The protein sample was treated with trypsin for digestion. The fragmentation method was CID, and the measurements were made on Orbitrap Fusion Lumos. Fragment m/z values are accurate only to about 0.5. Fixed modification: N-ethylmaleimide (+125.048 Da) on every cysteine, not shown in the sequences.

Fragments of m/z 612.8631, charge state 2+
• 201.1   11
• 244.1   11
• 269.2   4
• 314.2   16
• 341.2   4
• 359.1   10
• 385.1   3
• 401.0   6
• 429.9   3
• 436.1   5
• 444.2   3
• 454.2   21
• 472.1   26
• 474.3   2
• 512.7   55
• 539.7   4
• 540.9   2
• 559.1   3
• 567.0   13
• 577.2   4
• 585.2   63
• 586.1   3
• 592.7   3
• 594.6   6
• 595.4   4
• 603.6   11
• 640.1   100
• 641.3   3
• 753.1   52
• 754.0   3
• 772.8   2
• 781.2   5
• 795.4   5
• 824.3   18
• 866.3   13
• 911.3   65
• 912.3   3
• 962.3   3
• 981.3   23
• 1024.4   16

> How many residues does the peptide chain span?
It contains 12 residues.

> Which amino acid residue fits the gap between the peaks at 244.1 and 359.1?
The difference is 115.0, which corresponds to aspartate (D), residue mass 115.0.

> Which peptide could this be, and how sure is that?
{"SLISAIPIADPK": 0.99}

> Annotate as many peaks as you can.
b(2) (201.1) | y(2) (244.1) | b(3) (314.2) | y(3) (359.1) | b(4) (401.0) | y(4) (429.9) | a(5) (444.2) | b(5)-H2O (454.2) | b(5) (472.1) | y(10)²⁺ (512.7) | b(6)-H2O (567.0) | b(6) (585.2) | b(6)+i (586.1) | parent-H2O²⁺ (603.6) | y(6) (640.1) | y(6)+i (641.3) | y(7) (753.1) | y(7)+i (754.0) | b(8) (795.4) | y(8) (824.3) | b(9) (866.3) | y(9) (911.3) | y(9)+i (912.3) | b(10) (981.3) | y(10) (1024.4)

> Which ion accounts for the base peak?
For m/z 640.1, the assignment is y(6): the last 6 residues (PIADPK), charge 1+.